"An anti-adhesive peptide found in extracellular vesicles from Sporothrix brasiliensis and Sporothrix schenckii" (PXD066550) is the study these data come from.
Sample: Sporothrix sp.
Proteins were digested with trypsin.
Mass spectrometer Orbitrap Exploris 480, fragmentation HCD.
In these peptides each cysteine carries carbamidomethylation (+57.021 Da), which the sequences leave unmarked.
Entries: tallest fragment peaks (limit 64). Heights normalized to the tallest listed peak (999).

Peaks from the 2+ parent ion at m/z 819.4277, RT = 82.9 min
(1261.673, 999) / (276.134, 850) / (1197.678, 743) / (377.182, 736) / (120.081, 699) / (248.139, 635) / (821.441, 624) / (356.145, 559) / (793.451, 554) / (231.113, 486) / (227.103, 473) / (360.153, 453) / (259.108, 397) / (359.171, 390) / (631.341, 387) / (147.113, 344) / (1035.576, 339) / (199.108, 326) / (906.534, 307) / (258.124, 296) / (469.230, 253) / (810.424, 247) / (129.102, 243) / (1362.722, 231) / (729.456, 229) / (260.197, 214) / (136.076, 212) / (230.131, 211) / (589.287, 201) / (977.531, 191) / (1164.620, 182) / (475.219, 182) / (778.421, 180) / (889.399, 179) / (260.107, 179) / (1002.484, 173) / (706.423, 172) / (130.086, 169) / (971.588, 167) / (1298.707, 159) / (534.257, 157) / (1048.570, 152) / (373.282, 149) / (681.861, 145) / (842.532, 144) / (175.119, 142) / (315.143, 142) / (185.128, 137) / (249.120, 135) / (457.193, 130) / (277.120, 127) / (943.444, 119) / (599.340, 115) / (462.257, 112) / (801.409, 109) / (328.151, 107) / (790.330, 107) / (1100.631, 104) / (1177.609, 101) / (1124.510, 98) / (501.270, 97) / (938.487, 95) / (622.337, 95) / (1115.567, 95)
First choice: QFTPEEISSM(ox)VLIK
Estimated probability: 99%
Close rivals: n/a
Modified residues: oxidation on M10
Formula: C73H120N16O24S
Precursor error: +1.6 ppm
Intensity explained: 71%
Bond coverage: 10 of 13
Measured neutral mass: 1636.841 Da
Stretches of unproven order: Q1-F2, S9-V11
Assigned peaks:
(1261.673, 999) <y11> / (276.134, 850) <b2> / (1197.678, 743) <y11-CH4SO> / (377.182, 736) <b3> / (120.081, 699) <imm F> / (248.139, 635) <a2> / (821.441, 624) <n/a> / (356.145, 559) <int(PEE)> / (793.451, 554) <y7> / (231.113, 486) <n/a> / (227.103, 473) <int(PE)> / (360.153, 453) <b3-NH3> / (259.108, 397) <b2-NH3> / (359.171, 390) <b3-H2O> / (631.341, 387) <y11^2> / (147.113, 344) <y1> / (1035.576, 339) <y9> / (199.108, 326) <int(TP)> / (906.534, 307) <y8> / (258.124, 296) <b2-H2O> / (469.230, 253) <int(PEEI)> / (810.424, 247) <prec-H2O^2> / (129.102, 243) <y1-H2O> / (1362.722, 231) <y12> / (729.456, 229) <y7-CH4SO> / (260.197, 214) <y2> / (136.076, 212) <n/a> / (230.131, 211) <n/a> / (589.287, 201) <n/a> / (977.531, 191) <n/a> / (1164.620, 182) <y10> / (475.219, 182) <int(FTPE)> / (778.421, 180) <n/a> / (889.399, 179) <n/a> / (260.107, 179) <n/a> / (1002.484, 173) <n/a> / (706.423, 172) <y6> / (130.086, 169) <y1-NH3> / (971.588, 167) <n/a> / (1298.707, 159) <n/a> / (534.257, 157) <n/a> / (1048.570, 152) <n/a> / (373.282, 149) <y3> / (681.861, 145) <y12^2> / (842.532, 144) <y8-CH4SO> / (175.119, 142) <n/a> / (315.143, 142) <n/a> / (185.128, 137) <n/a> / (249.120, 135) <n/a> / (457.193, 130) <int(TPEE)> / (277.120, 127) <n/a> / (943.444, 119) <n/a> / (599.340, 115) <y11-CH4SO^2> / (462.257, 112) <n/a> / (801.409, 109) <n/a> / (328.151, 107) <int(TPE)> / (790.330, 107) <n/a> / (1100.631, 104) <n/a> / (1177.609, 101) <n/a> / (1124.510, 98) <n/a> / (501.270, 97) <n/a> / (938.487, 95) <n/a> / (622.337, 95) <y11-H2O^2> / (1115.567, 95) <n/a>